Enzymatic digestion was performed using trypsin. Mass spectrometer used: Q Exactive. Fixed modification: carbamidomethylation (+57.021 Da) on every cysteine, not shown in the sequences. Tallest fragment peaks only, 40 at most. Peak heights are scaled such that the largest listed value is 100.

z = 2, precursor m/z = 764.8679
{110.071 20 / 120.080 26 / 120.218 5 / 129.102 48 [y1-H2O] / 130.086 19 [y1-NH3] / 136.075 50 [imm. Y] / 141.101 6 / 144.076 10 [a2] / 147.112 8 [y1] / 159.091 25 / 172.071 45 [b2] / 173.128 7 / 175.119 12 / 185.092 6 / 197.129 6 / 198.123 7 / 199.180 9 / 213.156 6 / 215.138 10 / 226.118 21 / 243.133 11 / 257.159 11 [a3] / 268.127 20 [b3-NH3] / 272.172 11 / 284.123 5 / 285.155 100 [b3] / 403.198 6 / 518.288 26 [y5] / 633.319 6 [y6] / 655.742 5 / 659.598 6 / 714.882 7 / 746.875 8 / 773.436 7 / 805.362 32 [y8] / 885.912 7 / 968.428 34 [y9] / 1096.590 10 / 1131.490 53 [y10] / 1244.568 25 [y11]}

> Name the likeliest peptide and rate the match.
NGLIYYGDDGTNVK
Match probability: 0.99

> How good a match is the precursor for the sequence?
The calculated m/z comes out at 764.8675, for an error of +0.5 ppm.

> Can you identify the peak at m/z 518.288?
The ion observed at m/z 518.288 is y5. It represents the last 5 residues (GTNVK), charge 1+.

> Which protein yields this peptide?
Uncharacterized protein (MEDL_57532, A0A8S3UWB9), residues 431 to 444.

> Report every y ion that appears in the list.
y1, y5, y6, y8, y9, y10 and y11.